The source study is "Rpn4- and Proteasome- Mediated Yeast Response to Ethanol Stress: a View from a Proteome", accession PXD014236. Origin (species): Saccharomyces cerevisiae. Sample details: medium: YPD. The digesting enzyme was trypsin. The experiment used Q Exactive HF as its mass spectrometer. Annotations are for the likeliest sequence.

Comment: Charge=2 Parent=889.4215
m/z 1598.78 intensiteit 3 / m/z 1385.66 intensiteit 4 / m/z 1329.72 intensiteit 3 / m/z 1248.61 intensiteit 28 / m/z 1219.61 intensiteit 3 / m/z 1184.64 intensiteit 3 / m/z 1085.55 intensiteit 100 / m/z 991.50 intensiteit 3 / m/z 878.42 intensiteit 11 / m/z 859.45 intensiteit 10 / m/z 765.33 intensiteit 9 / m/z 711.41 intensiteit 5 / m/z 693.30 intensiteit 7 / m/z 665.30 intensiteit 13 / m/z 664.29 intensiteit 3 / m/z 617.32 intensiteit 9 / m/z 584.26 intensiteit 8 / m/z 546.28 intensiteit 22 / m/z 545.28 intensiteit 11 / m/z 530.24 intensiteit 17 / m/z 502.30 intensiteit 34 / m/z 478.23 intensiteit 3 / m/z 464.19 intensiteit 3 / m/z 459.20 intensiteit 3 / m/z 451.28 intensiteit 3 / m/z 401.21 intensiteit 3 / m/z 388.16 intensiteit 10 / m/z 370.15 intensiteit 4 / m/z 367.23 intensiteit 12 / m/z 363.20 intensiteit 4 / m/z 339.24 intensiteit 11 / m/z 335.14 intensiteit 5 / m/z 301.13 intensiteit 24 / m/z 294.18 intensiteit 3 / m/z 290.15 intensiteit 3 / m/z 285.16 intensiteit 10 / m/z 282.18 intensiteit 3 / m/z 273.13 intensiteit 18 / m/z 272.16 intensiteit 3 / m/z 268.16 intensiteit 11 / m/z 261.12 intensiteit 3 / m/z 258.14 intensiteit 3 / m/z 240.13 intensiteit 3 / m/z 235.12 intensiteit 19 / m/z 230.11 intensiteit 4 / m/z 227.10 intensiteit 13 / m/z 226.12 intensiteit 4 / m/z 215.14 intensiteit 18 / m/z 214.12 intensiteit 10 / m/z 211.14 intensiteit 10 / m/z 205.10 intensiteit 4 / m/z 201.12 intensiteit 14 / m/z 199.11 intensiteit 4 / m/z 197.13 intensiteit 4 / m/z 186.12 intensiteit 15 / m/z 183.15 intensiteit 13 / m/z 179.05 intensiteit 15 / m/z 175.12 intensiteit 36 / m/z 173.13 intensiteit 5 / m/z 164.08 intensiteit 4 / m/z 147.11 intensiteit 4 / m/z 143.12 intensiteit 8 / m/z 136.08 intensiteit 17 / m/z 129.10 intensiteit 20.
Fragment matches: y1 +R (175.12); y2 +D (290.15); y4 +LV (502.30); y5 +D (617.32); y7 +IE (859.45); y9 +PE (1085.55); y10 +Y (1248.61); y11 +H (1385.66); b3 +AAS (230.11); b5 +YH (530.24); b6 +Y (693.30); a6 (665.30); int SYH-H2O (370.15); int SYH (388.16); int ASYH (459.20); int YHY (464.19); int PEIED (584.26); immonium Y (136.08)
Peptide call: AASYHYPEIEDLVDR - 0.99
Modified residues: none; Formula: C79H116N20O27; Monoisotopic mass: 1776.8319 Da; Mass error: -1.9 ppm; Share of listed intensity explained: 45%; Protein: Large ribosomal subunit protein uL10 (RPP0, P05317); Position in protein: 252-266; Measured neutral mass: 1776.828 Da; Cleavage: one end was not made by the enzyme; Residues the ladder does not order: A1-S3, P7-E8, I9-E10, L12-V13